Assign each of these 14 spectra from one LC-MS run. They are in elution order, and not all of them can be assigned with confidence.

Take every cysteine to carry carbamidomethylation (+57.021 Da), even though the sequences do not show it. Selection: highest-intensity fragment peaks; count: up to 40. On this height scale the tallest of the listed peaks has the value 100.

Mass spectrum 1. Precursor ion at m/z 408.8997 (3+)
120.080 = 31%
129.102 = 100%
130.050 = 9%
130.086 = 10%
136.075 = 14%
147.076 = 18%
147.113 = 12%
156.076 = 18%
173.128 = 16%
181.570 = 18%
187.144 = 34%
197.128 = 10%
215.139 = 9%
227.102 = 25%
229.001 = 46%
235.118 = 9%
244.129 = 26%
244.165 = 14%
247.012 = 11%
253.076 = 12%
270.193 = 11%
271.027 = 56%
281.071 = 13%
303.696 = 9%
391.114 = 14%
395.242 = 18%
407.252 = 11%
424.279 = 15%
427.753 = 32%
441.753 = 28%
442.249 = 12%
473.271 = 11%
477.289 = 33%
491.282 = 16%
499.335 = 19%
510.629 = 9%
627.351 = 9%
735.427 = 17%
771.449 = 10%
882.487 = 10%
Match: LRHKAEFVPQ
Certainty: secure, 99%
Competing matches: none close
Bond coverage: 7 of 9
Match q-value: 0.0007
Species: Homo sapiens
Specificity: one end was not made by the enzyme
Assigned peaks:
147.076: y1
244.129: y2
270.193: b2
407.252: b3
303.696: b5++
735.427: b6
882.487: b7
441.753: b7++
491.282: b8++
130.050: y1-NH3
227.102: y2-NH3
120.080: imm F

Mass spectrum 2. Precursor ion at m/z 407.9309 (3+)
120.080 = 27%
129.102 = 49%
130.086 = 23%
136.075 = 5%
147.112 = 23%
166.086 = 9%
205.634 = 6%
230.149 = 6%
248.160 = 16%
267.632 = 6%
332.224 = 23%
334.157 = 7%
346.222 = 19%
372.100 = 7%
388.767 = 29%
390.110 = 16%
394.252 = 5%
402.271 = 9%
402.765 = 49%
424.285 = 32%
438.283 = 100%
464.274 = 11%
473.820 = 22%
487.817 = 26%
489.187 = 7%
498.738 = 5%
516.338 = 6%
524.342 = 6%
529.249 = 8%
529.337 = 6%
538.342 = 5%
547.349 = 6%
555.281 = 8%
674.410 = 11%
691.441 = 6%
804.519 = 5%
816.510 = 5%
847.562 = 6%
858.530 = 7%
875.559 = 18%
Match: KKHDLLRLAK
Certainty: uncertain, 45%
Competing matches: none close
Assigned peaks:
147.112: y1
547.349: y9++
129.102: b2++
394.252: b3
538.342: b9++
130.086: y1-NH3
529.337: b9-H2O++

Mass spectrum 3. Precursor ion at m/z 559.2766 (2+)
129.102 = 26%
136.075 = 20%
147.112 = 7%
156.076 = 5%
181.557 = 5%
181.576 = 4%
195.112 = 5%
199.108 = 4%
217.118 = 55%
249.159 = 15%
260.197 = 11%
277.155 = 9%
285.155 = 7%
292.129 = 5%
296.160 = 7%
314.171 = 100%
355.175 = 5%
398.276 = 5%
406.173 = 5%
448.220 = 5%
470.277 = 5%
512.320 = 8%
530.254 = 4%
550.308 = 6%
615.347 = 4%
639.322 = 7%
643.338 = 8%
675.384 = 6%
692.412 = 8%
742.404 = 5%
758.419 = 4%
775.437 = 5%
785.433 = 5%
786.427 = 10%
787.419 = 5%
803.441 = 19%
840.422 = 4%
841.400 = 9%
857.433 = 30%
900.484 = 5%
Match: YLAMGGAVAQH
Certainty: favoured, 65%
Competing matches: none close
Assigned peaks:
156.076: y1
355.175: y3
639.322: y7
841.400: y9
277.155: b2
249.159: a2
136.075: imm Y

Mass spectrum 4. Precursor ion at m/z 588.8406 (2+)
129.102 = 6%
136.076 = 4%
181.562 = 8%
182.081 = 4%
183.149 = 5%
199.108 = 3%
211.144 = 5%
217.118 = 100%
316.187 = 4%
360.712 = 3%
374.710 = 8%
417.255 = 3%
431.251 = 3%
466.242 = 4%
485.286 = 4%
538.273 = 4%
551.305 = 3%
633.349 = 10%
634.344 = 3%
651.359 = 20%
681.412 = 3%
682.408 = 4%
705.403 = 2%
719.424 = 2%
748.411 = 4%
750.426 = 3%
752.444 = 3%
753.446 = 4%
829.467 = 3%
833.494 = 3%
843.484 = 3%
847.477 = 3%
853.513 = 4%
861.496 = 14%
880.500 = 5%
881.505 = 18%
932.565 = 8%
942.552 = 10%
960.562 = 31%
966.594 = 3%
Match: GKHGGTIPIVPT
Certainty: probable, 90%
Competing matches: none close
Bond coverage: 5 of 11
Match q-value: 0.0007
Specificity: one end was not made by the enzyme
Assigned peaks:
217.118: y2
316.187: y3
538.273: b6
651.359: b7
748.411: b8
374.710: b8++
861.496: b9
431.251: b9++
960.562: b10
199.108: y2-H2O
633.349: b7-H2O
843.484: b9-H2O
942.552: b10-H2O
833.494: a9
932.565: a10
183.149: internal-IP-CO
211.144: internal-IP

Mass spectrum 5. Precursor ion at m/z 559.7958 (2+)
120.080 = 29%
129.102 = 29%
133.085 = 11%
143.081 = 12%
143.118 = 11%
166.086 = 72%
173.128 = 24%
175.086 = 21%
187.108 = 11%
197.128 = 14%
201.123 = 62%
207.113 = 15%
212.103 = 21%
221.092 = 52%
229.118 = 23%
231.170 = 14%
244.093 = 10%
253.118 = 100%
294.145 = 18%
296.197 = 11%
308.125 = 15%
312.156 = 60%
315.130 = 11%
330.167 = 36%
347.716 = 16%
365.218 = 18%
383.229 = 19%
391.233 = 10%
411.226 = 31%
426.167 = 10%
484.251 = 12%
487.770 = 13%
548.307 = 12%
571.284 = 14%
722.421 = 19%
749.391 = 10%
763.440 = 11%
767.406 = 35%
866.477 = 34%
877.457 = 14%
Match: SGPNSKPVVSF
Certainty: secure, 99%
Competing matches: none close
Bond coverage: 6 of 10
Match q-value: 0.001
Species: Homo sapiens
Specificity: one end was not made by the enzyme
Assigned peaks:
166.086: y1
253.118: y2
548.307: y5
763.440: y7
487.770: y9++
571.284: b6
767.406: b8
866.477: b9
426.167: b5-NH3
749.391: b8-H2O
296.197: internal-PVV
383.229: internal-PVVS
120.080: imm F

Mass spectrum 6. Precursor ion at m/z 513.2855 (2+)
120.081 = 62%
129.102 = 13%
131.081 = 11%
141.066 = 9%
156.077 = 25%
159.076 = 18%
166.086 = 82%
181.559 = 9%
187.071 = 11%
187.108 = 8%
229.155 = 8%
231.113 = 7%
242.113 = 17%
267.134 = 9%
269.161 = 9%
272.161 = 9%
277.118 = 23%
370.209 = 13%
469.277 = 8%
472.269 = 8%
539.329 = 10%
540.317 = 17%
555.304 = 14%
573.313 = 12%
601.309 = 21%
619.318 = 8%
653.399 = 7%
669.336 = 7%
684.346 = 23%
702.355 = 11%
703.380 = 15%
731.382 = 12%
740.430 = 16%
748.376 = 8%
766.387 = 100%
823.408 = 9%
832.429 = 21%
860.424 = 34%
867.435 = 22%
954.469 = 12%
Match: ADVSLAVTLH
Certainty: secure, 99%
Competing matches: none close
Bond coverage: 8 of 9
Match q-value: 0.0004
Species: Homo sapiens
Specificity: one end was not made by the enzyme
Assigned peaks:
156.077: y1
269.161: y2
370.209: y3
469.277: y4
540.317: y5
653.399: y6
740.430: y7
187.071: b2
159.076: a2

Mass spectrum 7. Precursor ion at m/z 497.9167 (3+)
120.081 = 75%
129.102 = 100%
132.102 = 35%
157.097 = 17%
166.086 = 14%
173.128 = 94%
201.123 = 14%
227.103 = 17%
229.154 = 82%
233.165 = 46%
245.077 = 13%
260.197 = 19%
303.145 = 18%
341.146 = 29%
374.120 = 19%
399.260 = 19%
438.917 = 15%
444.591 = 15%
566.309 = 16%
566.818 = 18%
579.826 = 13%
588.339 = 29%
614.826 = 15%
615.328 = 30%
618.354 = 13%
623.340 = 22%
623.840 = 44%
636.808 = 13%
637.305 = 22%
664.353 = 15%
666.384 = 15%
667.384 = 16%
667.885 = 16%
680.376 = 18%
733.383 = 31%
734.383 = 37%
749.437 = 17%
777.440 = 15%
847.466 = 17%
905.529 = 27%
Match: SIQTIKEDLCHF as its M+1 isotope
Certainty: uncertain, 45%
Competing matches: AQQWMSRGLNTSI [outside chance, 10%]
More than one peptide fits the precursor and some of the fragments.
Assigned peaks, assuming the first:
166.086: y1
303.145: y2
201.123: b2
636.808: y10-H2O++
637.305: y10-NH3++
173.128: a2
120.081: imm F

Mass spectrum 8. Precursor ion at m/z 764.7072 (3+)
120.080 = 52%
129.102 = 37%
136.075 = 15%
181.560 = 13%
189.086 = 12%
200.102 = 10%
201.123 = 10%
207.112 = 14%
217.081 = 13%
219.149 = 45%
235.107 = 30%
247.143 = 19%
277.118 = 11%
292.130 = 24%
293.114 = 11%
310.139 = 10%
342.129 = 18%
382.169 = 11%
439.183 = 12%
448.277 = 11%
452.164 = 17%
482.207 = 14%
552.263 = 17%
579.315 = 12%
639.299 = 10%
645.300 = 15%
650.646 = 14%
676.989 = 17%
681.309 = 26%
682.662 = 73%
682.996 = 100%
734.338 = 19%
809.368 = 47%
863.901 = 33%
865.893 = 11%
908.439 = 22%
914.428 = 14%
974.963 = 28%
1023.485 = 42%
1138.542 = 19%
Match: VFPPDEIEQVSNKDDMKTSL
Certainty: probable, 90%
Competing matches: none close
Bond coverage: 6 of 19
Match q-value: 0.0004
Species: Homo sapiens
Specificity: one end was not made by the enzyme
Assigned peaks:
448.277: y4
579.315: y5
809.368: y7
1138.542: y10
974.963: y17++
1023.485: y18++
682.662: y18+++
247.143: b2
201.123: y2-H2O
219.149: a2
310.139: internal-PPD
342.129: internal-PDE
439.183: internal-PPDE
552.263: internal-PPDEI
681.309: internal-PPDEIE
120.080: imm F
682.996: y18+++ isotope

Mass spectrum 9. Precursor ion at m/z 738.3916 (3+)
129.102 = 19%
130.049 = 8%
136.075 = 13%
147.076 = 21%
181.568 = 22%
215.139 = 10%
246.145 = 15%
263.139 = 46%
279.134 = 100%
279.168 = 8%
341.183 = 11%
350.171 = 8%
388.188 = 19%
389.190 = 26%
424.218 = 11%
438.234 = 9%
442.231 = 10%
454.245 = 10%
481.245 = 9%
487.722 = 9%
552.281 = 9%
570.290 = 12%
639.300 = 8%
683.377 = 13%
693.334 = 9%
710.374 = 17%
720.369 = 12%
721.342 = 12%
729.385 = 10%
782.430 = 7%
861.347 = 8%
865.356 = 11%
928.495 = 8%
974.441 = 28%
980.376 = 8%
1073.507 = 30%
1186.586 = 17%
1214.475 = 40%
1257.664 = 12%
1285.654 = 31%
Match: VCGREDGSIVIVPATQTAIVQ
Certainty: probable, 90%
Competing matches: none close
Bond coverage: 7 of 20
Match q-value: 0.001
Species: Homo sapiens
Specificity: one end was not made by the enzyme
Assigned peaks:
147.076: y1
246.145: y2
928.495: y9
861.347: b8
974.441: b9
487.722: b9++
1073.507: b10
1186.586: b11
1285.654: b12
130.049: y1-NH3
1257.664: a12
570.290: internal-PATQTA

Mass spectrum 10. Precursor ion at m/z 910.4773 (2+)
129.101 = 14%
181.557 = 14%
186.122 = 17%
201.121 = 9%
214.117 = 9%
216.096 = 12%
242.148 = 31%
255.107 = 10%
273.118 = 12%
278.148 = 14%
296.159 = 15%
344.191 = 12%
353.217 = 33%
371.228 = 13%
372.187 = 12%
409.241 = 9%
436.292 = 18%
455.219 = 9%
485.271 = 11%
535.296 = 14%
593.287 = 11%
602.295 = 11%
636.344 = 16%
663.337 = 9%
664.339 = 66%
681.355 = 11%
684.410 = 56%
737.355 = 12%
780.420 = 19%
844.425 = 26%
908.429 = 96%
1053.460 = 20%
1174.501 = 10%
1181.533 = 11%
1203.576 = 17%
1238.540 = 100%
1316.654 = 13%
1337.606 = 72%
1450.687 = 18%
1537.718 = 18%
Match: IQVGHEPM[Oxidation]PPTLGTNVL as its M+1 isotope
Certainty: favoured, 80%
Competing matches: IQVGHEP[Oxidation]MPPTLGTNVL as its M+1 isotope [outside chance, 10%]
These differ only in where the modification sits.
Species: Homo sapiens
Assigned peaks, assuming the first:
242.148: b2
535.296: b5
664.339: b6
908.429: b8
1203.576: b11
602.295: b11++
1316.654: b12
844.425: b16++
485.271: y5-H2O
593.287: b11-H2O++
636.344: a6
255.107: internal-GTN-H2O
273.118: internal-GTN
278.148: internal-PPT-H2O
296.159: internal-PPT
372.187: internal-GTNV
409.241: internal-PPTL

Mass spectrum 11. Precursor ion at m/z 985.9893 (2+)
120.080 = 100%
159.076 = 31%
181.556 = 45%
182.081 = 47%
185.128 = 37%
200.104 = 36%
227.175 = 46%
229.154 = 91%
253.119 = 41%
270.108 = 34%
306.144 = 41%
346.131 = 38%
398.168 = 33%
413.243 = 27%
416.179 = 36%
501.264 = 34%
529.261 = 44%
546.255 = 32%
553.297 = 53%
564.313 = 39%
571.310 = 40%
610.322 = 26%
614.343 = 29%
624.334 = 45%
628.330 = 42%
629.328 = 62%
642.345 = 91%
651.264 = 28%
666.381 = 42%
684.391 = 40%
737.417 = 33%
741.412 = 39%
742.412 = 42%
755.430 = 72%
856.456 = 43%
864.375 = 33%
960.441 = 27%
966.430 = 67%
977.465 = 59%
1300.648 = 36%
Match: SAFSEEVNIKTAEAQLAY
Certainty: probable, 90%
Competing matches: none close
Bond coverage: 7 of 17
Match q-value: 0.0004
Species: Homo sapiens
Specificity: one end was not made by the enzyme
Assigned peaks:
182.081: y1
253.119: y2
159.076: b2
306.144: b3
651.264: b6
864.375: b8
977.465: b9
960.441: b9-NH3
120.080: imm F

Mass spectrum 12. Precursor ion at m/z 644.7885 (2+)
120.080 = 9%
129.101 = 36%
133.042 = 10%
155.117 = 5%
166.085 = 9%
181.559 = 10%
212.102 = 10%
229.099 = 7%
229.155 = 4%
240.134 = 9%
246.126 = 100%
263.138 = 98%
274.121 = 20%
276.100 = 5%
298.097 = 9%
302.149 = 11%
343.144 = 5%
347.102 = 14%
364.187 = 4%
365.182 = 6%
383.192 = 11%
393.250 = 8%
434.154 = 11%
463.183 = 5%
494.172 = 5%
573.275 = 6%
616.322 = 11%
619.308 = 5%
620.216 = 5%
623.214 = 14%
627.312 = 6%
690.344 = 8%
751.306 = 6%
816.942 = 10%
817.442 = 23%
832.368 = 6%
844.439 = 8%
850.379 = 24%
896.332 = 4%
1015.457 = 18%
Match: CICADFEKVF
Certainty: secure, 99%
Competing matches: none close
Bond coverage: 5 of 9
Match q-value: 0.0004
Species: Homo sapiens
Specificity: one end was not made by the enzyme
Assigned peaks:
166.085: y1
393.250: y3
1015.457: y8
274.121: b2
434.154: b3
620.216: b5
896.332: b7
133.042: a1
246.126: a2
347.102: internal-CAD
463.183: internal-ADFE
494.172: internal-CADF
120.080: imm F

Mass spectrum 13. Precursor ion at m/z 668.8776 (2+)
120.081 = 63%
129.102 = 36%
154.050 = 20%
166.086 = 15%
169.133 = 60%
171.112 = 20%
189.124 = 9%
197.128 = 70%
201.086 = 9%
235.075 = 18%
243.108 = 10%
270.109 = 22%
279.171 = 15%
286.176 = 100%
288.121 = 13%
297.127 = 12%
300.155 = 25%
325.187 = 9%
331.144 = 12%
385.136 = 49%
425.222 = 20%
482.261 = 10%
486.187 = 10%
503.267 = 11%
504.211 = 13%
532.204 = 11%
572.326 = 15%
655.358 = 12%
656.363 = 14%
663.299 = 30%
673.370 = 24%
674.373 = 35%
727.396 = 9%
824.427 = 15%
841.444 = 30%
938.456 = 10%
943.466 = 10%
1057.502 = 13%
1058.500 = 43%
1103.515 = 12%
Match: VAEVSLQNPLPVA
Certainty: secure, 99%
Competing matches: none close
Bond coverage: 6 of 12
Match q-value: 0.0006
Species: Homo sapiens
Specificity: one end was not made by the enzyme
Assigned peaks:
189.124: y2
286.176: y3
171.112: b2
300.155: b3
727.396: b7
841.444: b8
325.187: internal-NPL

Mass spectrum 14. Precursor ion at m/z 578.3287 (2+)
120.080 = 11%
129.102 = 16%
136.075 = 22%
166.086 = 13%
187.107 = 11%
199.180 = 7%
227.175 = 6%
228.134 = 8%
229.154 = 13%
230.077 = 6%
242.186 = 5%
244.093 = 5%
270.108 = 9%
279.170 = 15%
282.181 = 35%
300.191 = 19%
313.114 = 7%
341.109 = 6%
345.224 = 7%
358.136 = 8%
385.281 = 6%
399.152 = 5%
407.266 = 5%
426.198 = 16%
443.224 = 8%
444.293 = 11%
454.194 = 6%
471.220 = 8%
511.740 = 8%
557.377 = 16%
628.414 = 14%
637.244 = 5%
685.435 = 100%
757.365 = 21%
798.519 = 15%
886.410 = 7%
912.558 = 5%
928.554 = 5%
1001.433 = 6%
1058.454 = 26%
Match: AGDNLGALVRGL
Certainty: secure, 99%
Competing matches: none close
Bond coverage: 7 of 11
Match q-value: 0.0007
Species: Homo sapiens
Specificity: one end was not made by the enzyme
Assigned peaks:
345.224: y3
444.293: y4
557.377: y5
628.414: y6
685.435: y7
798.519: y8
912.558: y9
244.093: b3
358.136: b4
471.220: b5
341.109: b4-NH3
454.194: b5-NH3
443.224: a5

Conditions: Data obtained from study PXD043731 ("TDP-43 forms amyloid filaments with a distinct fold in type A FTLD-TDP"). organism=Homo sapiens. The study determines cryo-EM structures of assembled TDP-43 filaments from prefrontal cortex of individuals with type A FTLD-TDP. Mass spectrometry of the sarkosyl-insoluble, pronase-treated filament fraction was used to identify post-translational modifications of assembled TDP-43. The two runs are STAGE-tip fractions of chymotryptic digests; there is no control group. For digestion, chymotrypsin was used. How were the spectra acquired? On Orbitrap Eclipse, using HCD.